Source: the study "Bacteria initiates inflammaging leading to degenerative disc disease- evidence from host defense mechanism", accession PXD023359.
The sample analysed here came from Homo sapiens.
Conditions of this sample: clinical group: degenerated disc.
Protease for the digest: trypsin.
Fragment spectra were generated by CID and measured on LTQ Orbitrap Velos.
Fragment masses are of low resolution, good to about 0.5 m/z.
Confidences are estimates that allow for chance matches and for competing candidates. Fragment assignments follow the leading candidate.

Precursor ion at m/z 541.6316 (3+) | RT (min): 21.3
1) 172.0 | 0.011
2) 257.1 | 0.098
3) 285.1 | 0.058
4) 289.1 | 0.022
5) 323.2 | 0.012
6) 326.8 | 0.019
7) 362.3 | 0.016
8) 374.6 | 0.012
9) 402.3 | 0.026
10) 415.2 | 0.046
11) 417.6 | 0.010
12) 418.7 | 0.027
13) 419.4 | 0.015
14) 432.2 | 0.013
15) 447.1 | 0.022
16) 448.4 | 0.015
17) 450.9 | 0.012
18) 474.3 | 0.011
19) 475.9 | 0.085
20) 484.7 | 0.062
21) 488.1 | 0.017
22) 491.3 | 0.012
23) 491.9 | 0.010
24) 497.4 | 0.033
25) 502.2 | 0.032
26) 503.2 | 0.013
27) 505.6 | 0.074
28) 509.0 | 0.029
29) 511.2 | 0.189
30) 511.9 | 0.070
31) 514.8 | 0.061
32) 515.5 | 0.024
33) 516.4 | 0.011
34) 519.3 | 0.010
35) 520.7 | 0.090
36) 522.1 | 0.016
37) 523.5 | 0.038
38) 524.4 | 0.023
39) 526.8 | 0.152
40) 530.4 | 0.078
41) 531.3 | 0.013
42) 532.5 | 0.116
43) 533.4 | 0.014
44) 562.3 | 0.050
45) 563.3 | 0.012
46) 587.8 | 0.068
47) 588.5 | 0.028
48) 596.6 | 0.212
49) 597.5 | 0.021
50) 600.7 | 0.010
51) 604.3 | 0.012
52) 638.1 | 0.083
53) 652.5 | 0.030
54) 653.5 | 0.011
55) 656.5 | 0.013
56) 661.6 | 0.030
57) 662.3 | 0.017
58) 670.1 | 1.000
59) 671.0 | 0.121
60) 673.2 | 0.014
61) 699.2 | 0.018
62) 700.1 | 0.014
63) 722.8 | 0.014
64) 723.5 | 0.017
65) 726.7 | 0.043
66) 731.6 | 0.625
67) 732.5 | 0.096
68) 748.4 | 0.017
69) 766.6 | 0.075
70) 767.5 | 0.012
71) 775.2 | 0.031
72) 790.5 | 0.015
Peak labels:
515.5 → y4
652.5 → y5 +H
418.7 → y7²⁺ +LA
475.9 → y8²⁺ +N
532.5 → y9²⁺ +L
596.6 → y10²⁺ +Q
670.1 → y11²⁺ +M(+15.99)
726.7 → y12²⁺ +L
285.1 → b2 +(+57.02)-NL
415.2 → b3-NH3
257.1 → a2
516.4 → y4 M+1
653.5 → y5 M+1
Shortlist:
* (+57.02)-NLM(+15.99)QLNLAHNILR	80%
* none of these	20%
Observed mass: 1621.873 Da